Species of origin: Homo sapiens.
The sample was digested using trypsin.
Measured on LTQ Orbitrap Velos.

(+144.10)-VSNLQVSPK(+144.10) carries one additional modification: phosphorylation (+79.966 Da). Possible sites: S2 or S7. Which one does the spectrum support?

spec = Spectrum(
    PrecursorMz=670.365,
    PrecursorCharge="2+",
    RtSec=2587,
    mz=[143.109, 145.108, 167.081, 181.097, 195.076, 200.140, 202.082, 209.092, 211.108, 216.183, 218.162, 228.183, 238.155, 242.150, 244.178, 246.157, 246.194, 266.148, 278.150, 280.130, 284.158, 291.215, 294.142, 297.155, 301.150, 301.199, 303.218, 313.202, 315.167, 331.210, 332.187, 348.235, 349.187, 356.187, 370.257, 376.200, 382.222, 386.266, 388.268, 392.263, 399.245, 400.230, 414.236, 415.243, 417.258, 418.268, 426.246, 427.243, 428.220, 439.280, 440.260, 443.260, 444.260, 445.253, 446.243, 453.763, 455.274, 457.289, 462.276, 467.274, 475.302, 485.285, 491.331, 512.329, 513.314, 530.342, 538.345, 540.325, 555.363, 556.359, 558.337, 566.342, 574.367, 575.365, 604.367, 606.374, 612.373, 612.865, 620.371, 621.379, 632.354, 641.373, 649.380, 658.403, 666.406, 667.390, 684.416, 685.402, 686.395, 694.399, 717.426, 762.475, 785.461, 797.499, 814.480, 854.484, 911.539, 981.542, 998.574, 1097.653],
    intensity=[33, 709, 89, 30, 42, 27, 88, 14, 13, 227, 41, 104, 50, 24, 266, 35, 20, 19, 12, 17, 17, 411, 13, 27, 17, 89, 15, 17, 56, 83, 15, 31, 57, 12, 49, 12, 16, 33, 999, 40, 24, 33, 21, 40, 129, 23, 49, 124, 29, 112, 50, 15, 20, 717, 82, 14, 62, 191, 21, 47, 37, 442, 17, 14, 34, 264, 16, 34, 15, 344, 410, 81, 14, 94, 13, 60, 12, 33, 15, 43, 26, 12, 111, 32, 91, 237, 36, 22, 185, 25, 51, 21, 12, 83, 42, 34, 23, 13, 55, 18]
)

The modified residue is S7: (+144.10)-VSNLQVS(+79.97)PK(+144.10). The fragment evidence, b3 at 445.253, b4 at 558.337 and b5 at 686.395, agrees with S7 but not with S2.

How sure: 99%
Peaks accounted for:
ion	m/z
tag ion	145.108
internal-SN	202.082
a1	216.183
internal-LQ	242.150
b1	244.178
y1	291.215
internal-SNL-H2O	297.155
a2	303.218
b2-H2O	313.202
internal-SNL	315.167
b2	331.210
y2-H2O	370.257
y2	388.268
a3	417.258
b3-H2O	427.243
b3	445.253
y3-H3PO4	457.289
a4	530.342
b4-H2O	540.325
y4-H3PO4	556.359
b4	558.337
p-H3PO4++	621.379
a5	658.403
y5-H3PO4	684.416
b5	686.395
b6	785.461
y6-H3PO4	797.499
b7-H3PO4	854.484
y7-H3PO4	911.539
y8-H3PO4	998.574